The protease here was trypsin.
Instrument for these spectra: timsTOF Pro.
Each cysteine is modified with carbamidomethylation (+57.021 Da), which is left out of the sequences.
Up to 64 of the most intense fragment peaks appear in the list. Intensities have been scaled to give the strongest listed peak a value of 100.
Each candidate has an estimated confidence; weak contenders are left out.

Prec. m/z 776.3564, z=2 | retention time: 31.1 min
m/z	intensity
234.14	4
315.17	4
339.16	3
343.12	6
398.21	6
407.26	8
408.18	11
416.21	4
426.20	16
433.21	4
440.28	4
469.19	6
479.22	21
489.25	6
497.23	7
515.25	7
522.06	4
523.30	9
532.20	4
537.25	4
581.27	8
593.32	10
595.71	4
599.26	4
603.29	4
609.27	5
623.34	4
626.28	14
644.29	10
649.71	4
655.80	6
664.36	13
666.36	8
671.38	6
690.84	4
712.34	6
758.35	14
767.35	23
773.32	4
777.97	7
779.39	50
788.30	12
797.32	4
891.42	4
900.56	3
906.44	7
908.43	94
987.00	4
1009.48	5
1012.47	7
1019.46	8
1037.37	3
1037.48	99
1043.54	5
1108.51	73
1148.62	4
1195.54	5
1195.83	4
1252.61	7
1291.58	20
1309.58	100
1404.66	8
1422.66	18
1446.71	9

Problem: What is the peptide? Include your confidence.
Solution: EIGGSAEEDAADFLK
Match probability: 0.99

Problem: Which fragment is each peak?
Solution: 339.16 [b4-18], 407.26 [y3], 426.20 [b5-18], 497.23 [b6-18], 515.25 [b6], 593.32 [y5], 626.28 [b7-18], 644.29 [b7], 664.36 [y6], 767.35 [precursor-18^2], 773.32 [b8], 779.39 [y7], 891.42 [y8-17], 908.43 [y8], 1019.46 [y9-18], 1037.48 [y9], 1108.51 [y10], 1195.54 [y11], 1291.58 [y13-18], 1309.58 [y13], 1404.66 [y14-18], 1422.66 [y14]